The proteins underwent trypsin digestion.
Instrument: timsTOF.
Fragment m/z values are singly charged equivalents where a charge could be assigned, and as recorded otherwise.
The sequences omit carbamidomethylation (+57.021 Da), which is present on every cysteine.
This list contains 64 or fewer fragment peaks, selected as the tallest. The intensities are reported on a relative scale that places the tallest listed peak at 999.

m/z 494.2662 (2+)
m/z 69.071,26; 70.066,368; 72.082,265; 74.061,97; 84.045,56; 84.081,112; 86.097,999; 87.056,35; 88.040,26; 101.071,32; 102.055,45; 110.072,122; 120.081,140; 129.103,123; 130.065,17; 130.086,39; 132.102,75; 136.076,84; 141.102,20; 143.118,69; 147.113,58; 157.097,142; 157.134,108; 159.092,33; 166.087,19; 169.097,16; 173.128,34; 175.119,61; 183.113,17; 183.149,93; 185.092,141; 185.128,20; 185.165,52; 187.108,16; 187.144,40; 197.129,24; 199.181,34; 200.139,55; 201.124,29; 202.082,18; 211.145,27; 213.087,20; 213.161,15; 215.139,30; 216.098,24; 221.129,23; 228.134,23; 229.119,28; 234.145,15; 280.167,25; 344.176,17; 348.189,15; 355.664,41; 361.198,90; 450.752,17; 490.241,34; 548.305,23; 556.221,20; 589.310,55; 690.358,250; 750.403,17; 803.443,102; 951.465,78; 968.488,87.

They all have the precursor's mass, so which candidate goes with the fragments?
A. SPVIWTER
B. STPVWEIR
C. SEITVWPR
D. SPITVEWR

Choice D, SPITVEWR. Matched b and y ions per candidate: 4 for A, 2 for B, 2 for C and 8 for D.

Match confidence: 99%
Peak identities: [(70.07, "imm. P"), (72.08, "imm. V"), (74.06, "imm. T"), (84.05, "imm. E-H2O"), (86.10, "imm. L/I"), (102.06, "imm. E"), (157.10, "a2"), (159.09, "imm. W"), (173.13, "int. TV-CO"), (175.12, "y1"), (183.11, "int. TV-H2O"), (183.15, "int. PI-CO"), (185.09, "b2"), (187.14, "int. IT-CO"), (197.13, "int. IT-H2O"), (201.12, "int. TV"), (211.15, "int. PI"), (215.14, "int. IT"), (229.12, "int. VE"), (280.17, "b3-H2O"), (344.18, "y2-NH3"), (361.20, "y2"), (450.75, "y7^2"), (490.24, "y3"), (589.31, "y4"), (690.36, "y5"), (803.44, "y6")]